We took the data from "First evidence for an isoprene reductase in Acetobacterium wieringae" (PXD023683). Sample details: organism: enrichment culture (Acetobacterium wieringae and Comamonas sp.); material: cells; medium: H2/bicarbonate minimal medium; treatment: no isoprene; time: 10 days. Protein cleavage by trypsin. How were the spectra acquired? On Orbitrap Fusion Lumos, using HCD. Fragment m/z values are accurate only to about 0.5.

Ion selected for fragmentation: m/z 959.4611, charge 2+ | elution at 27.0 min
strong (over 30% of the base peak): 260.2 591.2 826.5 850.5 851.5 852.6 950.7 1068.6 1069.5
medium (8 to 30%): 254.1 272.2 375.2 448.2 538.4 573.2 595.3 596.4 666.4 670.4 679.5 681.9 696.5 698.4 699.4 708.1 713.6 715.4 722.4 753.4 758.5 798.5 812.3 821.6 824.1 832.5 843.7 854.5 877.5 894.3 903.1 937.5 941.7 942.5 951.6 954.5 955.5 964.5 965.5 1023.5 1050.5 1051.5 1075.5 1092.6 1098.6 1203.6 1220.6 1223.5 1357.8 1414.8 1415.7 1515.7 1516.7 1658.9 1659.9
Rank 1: ITGMTGHQQNPGTGYDLK
Reliability: confident
Modified residues: none
Molecular formula: C81H128N24O28S
Calculated monoisotopic mass: 1916.9051 Da
Share of listed intensity explained: 69%
Cleavages seen: 15 of 17
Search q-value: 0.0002
Ion assignments:
850.5  y8
1068.6  b10
260.2  y2
826.5  b8
950.7  parent-H2O++
851.5  y8 13C
1069.5  b10 13C
595.3  y5
375.2  y3
964.5  y9
954.5  b9
903.1  y17++
758.5  y14++
698.4  b7
1203.6  y11-NH3
670.4  a7 or y12-H2O++
1515.7  y14 or a15
1220.6  y11
1414.8  y13
708.1  y13++
679.5  y12++
1075.5  y10-NH3
696.5  y6
1092.6  y10
1415.7  y13 13C
254.1  b3-H2O
1051.5  b10-NH3
937.5  b9-NH3
832.5  y8-H2O
753.4  y7
965.5  y9 13C
798.5  a8
1357.8  y12
824.1  y15++
596.4  y5 13C
538.4  y4
1050.5  b10-H2O
272.2  b3